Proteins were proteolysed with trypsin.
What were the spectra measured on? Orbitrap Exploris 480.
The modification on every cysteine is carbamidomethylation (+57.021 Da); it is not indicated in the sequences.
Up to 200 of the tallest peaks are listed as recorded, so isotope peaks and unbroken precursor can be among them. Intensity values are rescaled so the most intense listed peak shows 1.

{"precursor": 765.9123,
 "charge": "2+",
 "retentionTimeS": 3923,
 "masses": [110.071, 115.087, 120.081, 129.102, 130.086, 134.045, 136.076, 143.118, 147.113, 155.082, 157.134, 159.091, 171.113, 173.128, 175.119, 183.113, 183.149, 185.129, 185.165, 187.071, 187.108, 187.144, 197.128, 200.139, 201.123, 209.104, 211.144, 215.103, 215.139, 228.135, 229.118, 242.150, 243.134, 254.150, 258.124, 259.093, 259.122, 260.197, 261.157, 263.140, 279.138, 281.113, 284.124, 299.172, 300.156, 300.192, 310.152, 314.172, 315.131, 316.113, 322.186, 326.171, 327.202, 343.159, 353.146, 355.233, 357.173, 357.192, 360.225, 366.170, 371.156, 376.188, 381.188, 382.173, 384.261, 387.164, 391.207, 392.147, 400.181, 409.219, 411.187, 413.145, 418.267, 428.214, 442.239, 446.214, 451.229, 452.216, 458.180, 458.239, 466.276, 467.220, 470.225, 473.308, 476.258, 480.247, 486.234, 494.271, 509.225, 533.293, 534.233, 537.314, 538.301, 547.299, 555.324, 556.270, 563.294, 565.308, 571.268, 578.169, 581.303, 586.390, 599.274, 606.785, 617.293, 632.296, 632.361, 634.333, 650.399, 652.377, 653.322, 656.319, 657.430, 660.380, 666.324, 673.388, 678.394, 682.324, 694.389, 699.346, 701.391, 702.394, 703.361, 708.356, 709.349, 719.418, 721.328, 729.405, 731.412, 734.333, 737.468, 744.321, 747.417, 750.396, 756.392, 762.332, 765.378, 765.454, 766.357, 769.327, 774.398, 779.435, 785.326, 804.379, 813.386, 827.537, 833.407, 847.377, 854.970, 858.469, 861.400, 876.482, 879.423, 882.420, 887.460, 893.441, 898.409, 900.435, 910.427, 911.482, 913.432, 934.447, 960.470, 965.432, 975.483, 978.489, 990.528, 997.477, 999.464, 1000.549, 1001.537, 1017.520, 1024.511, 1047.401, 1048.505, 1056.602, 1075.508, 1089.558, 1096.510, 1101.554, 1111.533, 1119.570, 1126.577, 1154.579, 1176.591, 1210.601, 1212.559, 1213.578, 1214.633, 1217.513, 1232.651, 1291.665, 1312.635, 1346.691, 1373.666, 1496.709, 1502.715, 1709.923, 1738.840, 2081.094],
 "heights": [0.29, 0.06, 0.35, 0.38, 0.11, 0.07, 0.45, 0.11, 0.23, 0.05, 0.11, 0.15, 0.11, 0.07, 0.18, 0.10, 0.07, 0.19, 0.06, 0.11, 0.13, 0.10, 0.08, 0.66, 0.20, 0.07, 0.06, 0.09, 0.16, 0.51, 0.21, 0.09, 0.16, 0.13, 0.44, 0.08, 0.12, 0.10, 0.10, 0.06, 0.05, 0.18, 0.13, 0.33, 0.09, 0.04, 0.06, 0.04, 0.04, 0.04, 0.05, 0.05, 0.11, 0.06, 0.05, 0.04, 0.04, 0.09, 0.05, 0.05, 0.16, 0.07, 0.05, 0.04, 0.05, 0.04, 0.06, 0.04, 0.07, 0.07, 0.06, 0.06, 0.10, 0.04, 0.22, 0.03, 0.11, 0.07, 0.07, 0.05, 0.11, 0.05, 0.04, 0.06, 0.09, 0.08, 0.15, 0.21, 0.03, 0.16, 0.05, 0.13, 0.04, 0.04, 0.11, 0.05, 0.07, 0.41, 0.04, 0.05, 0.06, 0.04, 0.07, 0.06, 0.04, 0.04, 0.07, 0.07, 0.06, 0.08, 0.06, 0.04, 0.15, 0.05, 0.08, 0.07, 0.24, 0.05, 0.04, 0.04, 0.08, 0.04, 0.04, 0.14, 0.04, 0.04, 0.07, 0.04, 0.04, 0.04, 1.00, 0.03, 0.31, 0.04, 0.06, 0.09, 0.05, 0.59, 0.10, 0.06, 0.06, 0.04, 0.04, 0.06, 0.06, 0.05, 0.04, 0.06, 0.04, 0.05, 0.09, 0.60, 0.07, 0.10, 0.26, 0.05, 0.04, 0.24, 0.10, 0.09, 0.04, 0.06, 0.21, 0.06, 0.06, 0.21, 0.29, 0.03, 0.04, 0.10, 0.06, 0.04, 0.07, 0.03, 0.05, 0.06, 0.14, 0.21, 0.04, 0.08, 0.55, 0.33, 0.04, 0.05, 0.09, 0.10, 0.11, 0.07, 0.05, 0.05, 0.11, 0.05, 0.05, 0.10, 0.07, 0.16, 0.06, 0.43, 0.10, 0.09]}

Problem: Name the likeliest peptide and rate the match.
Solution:
1. LANLENPFVDGTIK | 99%

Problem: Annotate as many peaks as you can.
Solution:
y1: 147.113
y2: 260.197
y4: 418.267
y5: 533.293
y6: 632.361
y7: 779.435
y8: 876.482
y9: 990.528
y10: 1119.570
y11: 1232.651
y12: 1346.691
b2: 185.129
b3: 299.172
y1-H2O: 129.102
y1-NH3: 130.086
y8-H2O: 858.469
y10-H2O: 1101.554
y11-H2O: 1214.633
a2: 157.134
Imm-F: 120.081
Likely co-fragmented peptide: EGIEELEGQVHDWAQGEELK/3 at m/z 766.03, with b2 187.071, b3 300.156, y6 703.361, y7 774.398, y9 1075.508, y10 1212.559, y13 1496.709, y15 1738.840